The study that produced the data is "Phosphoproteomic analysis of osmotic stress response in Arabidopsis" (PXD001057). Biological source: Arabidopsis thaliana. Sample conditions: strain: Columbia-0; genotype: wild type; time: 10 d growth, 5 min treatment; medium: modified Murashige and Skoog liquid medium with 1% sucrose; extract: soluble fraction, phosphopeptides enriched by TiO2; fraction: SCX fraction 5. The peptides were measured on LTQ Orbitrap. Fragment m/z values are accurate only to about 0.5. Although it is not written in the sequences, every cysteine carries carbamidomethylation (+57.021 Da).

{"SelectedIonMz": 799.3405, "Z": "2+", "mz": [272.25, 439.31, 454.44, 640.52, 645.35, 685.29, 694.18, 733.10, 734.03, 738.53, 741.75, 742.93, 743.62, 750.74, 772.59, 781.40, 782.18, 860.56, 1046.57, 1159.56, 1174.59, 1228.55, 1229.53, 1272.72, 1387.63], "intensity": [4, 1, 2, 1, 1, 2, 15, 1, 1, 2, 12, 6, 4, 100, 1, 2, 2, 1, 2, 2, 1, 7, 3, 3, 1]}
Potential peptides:
  IPN(+0.98)GSSSSEGEIS(+79.97)PR (prob. 0.99)
Elemental formula: C61H101N18O30P | Calculated monoisotopic mass: 1596.6669 Da | Explained intensity: 81% | Measured neutral mass: 1596.666 Da
Annotation: 272.25 (y2+) | 439.31 (y3+) | 454.44 (y4-H3PO4+) | 640.52 (y6-H3PO4+) | 694.18 (y14-H3PO4++) | 738.53 (y6+) | 750.74 (parent-H3PO4++) | 860.56 (b9+) | 1046.57 (b11+) | 1159.56 (b12+) | 1174.59 (y12-H3PO4+) | 1228.55 (b13-H3PO4+) | 1229.53 (b13-H3PO4+ iso1) | 1272.72 (y12+)